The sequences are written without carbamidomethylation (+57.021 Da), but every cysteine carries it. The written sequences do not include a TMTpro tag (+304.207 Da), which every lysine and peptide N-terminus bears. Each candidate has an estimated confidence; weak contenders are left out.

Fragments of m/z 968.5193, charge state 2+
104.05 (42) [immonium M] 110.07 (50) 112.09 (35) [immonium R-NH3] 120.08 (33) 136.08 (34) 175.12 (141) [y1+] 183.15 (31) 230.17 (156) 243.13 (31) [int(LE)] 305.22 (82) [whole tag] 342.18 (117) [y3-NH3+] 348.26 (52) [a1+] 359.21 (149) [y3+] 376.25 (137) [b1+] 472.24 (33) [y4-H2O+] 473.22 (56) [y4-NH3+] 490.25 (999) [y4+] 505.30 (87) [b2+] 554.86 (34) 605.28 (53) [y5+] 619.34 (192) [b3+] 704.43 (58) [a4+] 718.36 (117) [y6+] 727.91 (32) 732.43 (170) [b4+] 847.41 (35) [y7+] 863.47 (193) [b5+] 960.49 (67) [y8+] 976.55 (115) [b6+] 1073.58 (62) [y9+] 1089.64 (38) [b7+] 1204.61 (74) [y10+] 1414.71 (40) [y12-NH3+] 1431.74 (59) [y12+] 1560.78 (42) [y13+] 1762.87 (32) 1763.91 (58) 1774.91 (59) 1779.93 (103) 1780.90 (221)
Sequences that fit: {"AENIMLLELDMPSR": 0.99}
Modifications: only the fixed ones; Chemical formula: C77[13C]7H143N19[15N]2O26S2; Error: +5.7 ppm; Explained intensity: 80%; Protein match: Kinesin-like protein KIF3B (Kif3b, Q61771); Protein's organism: Mus musculus; Neutral mass: 1935.024 Da; Order not fixed by the main ion series: P12-S13

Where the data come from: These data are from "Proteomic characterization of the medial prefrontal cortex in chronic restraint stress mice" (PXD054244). The material is from Mus musculus. Sample details: material: medial prefrontal cortex. The enzyme used for digestion was trypsin. The data come from Orbitrap Fusion Lumos.